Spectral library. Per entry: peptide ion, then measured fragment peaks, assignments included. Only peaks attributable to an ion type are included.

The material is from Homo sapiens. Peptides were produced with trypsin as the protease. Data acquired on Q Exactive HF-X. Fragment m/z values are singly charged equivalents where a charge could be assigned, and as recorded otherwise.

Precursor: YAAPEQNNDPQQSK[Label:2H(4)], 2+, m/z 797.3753
[207.113, 120] [a(2)]  [227.103, 87] [internal PE]  [235.108, 283] [b(2)]  [238.170, 90] [y(2)]  [306.145, 51] [b(3)]  [349.205, 27] [y(3)-NH3]
[354.178, 31] [internal PQQ]  [355.159, 75] [internal PEQ]  [366.228, 54] [y(3)]  [469.204, 30] [internal PEQN]  [522.756, 28] [y(9)-H2O++]  [573.325, 50] [y(5)-H2O]
[591.341, 591] [y(5)]  [680.332, 107] [y(12)++]  [689.343, 31] [y(6)-NH3]  [698.275, 146] [internal PEQNND]  [706.369, 72] [y(6)]  [820.412, 61] [y(7)]
[934.457, 163] [y(8)]  [1045.484, 105] [y(9)-NH3]  [1062.509, 109] [y(9)]  [1191.547, 115] [y(10)]  [1271.574, 154] [y(11)-NH3]  [1288.608, 999] [y(11)]
[1342.632, 28] [y(12)-NH3]  [1359.640, 30] [y(12)]
Estimated probability: 0.99

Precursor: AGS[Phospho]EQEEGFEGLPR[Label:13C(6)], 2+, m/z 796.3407
[261.166, 67] [y(2)-NH3]  [278.192, 545] [y(2)]  [327.130, 426] [b(4)-H3PO4]  [391.277, 68] [y(3)]  [448.298, 366] [y(4)]  [455.189, 141] [b(5)-H3PO4]
[577.341, 289] [y(5)]  [584.238, 169] [b(6)-H3PO4]  [713.276, 84] [b(7)-H3PO4]  [724.411, 165] [y(6)]  [781.430, 896] [y(7)]  [892.458, 99] [y(8)-H2O]
[910.474, 796] [y(8)]  [1021.504, 128] [y(9)-H2O]  [1039.516, 999] [y(9)]  [1149.569, 156] [y(10)-H2O]  [1150.553, 196] [y(10)-NH3]  [1167.575, 410] [y(10)]
[1296.618, 91] [y(11)]  [1365.639, 241] [y(12)-H3PO4]  [1422.655, 116] [y(13)-H3PO4]
Estimated probability: 0.99

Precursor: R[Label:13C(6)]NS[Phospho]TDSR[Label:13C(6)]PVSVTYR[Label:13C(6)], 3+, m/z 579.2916
[250.161, 21] [internal SR[Label:13C(6)]]  [277.172, 25] [b(2)]  [346.193, 39] [b(3)-H3PO4]  [529.816, 14] [y(9)-H2O++]  [562.268, 290] [b(5)-H3PO4]  [631.353, 39] [y(5)]
[646.855, 43] [y(11)++]  [660.245, 101] [b(5)]  [681.365, 23] [y(12)-H3PO4++]  [730.416, 14] [y(6)]  [811.422, 52] [b(7)-H3PO4]  [827.472, 225] [y(7)]
[909.398, 21] [b(7)]  [1076.626, 999] [y(9)]  [1275.682, 13] [y(11)-NH3]  [1475.765, 61] [y(13)-H3PO4]  [1735.861, 477] [parent]
Estimated probability: 0.99

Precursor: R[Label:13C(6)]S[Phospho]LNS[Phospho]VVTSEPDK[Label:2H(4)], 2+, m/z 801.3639
[345.203, 148] [y(3)-H2O]  [363.218, 999] [y(3)]  [474.253, 117] [y(4)-H2O]  [579.293, 105] [y(5)]  [680.346, 265] [y(6)]  [725.351, 130] [b(6)-H3PO4]
[779.412, 178] [y(7)]  [824.410, 193] [b(7)-H3PO4]  [878.471, 114] [y(8)]  [1061.562, 312] [y(10)-H3PO4]  [1141.534, 365] [b(10)-H3PO4]  [1353.610, 82] [b(12)-H3PO4]
Estimated probability: 0.99

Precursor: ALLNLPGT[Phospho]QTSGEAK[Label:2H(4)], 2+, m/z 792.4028
[200.139, 62] [internal LN-CO]  [222.174, 56] [y(2)]  [228.135, 241] [internal LN]  [298.212, 87] [b(3)]  [341.220, 108] [internal LLN]  [395.227, 82] [b(4)-NH3]
[412.258, 208] [b(4)]  [525.342, 130] [b(5)]  [596.321, 83] [y(6)]  [724.378, 98] [y(7)]  [743.423, 92] [parent-H3PO4++]  [807.414, 153] [y(8)-H3PO4]
[864.436, 69] [y(9)-H3PO4]  [961.492, 875] [y(10)-H3PO4]  [1041.467, 73] [y(10)-H2O]  [1059.468, 999] [y(10)]  [1074.577, 68] [y(11)-H3PO4]  [1172.543, 56] [y(11)]
[1188.632, 77] [y(12)-H3PO4]
Estimated probability: 0.95